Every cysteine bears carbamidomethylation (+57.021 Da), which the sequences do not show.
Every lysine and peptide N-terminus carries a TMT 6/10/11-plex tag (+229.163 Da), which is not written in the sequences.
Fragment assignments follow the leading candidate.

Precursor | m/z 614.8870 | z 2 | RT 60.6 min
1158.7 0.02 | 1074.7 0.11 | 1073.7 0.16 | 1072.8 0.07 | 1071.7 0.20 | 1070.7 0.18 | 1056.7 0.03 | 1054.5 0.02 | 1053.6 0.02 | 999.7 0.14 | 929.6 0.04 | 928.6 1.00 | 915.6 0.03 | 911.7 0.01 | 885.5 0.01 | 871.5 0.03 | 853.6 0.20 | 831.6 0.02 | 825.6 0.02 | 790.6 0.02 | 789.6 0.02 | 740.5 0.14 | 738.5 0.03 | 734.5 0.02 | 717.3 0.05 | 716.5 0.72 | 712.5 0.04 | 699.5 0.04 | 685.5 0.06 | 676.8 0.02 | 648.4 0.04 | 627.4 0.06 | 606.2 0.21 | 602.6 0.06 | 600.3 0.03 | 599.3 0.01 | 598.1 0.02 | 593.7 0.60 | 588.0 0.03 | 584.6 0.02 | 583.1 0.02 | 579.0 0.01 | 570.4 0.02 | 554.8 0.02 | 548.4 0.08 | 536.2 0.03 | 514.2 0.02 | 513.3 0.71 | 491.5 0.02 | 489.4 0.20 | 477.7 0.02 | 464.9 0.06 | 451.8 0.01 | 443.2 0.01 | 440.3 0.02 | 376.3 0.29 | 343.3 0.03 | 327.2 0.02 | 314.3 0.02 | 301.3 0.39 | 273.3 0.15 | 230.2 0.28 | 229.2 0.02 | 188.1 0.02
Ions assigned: [(273.3, "a1"), (301.3, "b1"), (376.3, "y1"), (464.9, "y6^2"), (489.4, "y2"), (513.3, "b3"), (514.2, "b3 M+1"), (584.6, "y3-18"), (602.6, "y3"), (606.2, "prec-18^2"), (627.4, "b4"), (699.5, "y4-17"), (712.5, "a5"), (716.5, "y4"), (740.5, "b5"), (825.6, "a6"), (831.6, "y5"), (853.6, "b6"), (928.6, "y6"), (929.6, "y6 M+1")]
Putative peptide: APDNIIK
Confidence in the match: confident, 99%
Precursor error: +0.1 ppm
Bond coverage: 6 of 6
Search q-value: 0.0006
Precursor neutral mass: 1227.759 Da

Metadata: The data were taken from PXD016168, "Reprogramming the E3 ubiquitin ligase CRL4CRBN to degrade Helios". Species sampled: Homo sapiens. Experimental condition: run type: fraction series; strain: Jurkat; material: cells; health: T-cell acute lymphoblastic leukemia cell line; time: 4 hours; tmt channels: vehicle (DMSO) x3, ALV1 1 µM, ALV2 1 µM; fraction: 12. The proteins underwent trypsin digestion. Note that the data were acquired on Orbitrap Fusion Lumos with CID fragmentation. Fragment m/z values are accurate only to about 0.5.